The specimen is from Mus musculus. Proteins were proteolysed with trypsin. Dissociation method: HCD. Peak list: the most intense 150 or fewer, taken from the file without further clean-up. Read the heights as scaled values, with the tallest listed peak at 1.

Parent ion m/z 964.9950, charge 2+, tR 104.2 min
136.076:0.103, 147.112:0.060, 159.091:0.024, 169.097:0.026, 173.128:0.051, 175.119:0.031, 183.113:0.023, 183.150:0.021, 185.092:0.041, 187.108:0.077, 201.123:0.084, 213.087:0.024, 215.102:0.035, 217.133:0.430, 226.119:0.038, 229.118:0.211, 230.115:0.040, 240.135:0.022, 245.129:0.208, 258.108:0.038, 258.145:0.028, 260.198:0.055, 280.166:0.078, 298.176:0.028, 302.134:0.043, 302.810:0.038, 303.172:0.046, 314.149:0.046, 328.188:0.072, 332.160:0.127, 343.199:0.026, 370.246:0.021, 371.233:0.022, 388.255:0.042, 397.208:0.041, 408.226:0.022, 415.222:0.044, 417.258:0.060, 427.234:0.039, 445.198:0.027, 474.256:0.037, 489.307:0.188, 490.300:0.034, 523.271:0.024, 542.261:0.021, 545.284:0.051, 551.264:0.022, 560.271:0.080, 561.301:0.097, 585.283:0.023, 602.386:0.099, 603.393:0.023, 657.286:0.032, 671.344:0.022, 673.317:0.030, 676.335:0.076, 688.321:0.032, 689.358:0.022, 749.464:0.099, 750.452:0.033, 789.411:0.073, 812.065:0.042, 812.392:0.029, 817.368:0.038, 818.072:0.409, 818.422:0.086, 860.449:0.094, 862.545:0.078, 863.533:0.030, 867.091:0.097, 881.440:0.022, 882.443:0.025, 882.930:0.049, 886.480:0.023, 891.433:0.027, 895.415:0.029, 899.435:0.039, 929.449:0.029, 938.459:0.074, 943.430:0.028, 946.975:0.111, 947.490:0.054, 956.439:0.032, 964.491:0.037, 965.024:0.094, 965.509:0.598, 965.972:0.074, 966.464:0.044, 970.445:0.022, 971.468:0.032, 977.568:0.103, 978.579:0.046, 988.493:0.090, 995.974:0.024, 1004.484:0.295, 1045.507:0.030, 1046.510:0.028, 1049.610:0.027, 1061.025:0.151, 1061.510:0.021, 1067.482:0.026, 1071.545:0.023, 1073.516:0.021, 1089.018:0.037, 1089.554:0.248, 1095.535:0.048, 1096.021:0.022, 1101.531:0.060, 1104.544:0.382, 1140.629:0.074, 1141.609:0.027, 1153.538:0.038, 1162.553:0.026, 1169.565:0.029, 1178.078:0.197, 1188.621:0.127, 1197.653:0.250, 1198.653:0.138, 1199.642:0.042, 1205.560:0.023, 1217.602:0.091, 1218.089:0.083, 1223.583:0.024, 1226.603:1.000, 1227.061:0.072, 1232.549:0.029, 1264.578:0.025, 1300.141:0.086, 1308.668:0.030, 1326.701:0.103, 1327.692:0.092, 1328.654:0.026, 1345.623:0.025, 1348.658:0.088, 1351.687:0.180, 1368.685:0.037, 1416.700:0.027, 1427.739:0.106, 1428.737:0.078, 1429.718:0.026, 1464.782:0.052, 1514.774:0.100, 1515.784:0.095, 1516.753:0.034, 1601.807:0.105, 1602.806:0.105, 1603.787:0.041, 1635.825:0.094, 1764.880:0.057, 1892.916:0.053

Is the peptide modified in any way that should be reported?
No, there is none to report.

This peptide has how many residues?
17 residues.

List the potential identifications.
* IDVSSTEGYDLFITQLK | near certain, 99%

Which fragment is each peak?
136.08 imm(Y), 147.11 y1, 201.12 a2, 229.12 b2, 260.20 y2, 302.13 internal-DVS, 328.19 b3, 343.20 internal-ITQ, 370.25 y3-H2O, 371.23 y3-NH3, 388.26 y3, 397.21 b4-H2O, 415.22 b4, 489.31 y4, 585.28 b6-H2O, 602.39 y5, 603.39 y5 M+1, 749.46 y6, 862.55 y7, 899.44 y16-H2O²⁺, 977.57 y8, 978.58 y8 M+1, 1140.63 y9, 1197.65 y10, 1198.65 y10 M+1, 1308.67 y11-H2O, 1326.70 y11, 1427.74 y12, 1428.74 y12 M+1, 1514.77 y13, 1515.78 y13 M+1, 1601.81 y14, 1602.81 y14 M+1, 1764.88 b16-H2O

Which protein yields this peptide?
Dual E2 ubiquitin-conjugating enzyme/E3 ubiquitin-protein ligase BIRC6 (Birc6, O88738), residues 184 to 200.

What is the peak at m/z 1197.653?
Identity of m/z 1197.653: y10 - the last 10 residues (GYDLFITQLK), charge 1+.

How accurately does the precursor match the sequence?
The error is -1.3 ppm relative to the theoretical m/z of 964.9962.

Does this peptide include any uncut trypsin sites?
Missed cleavages: none.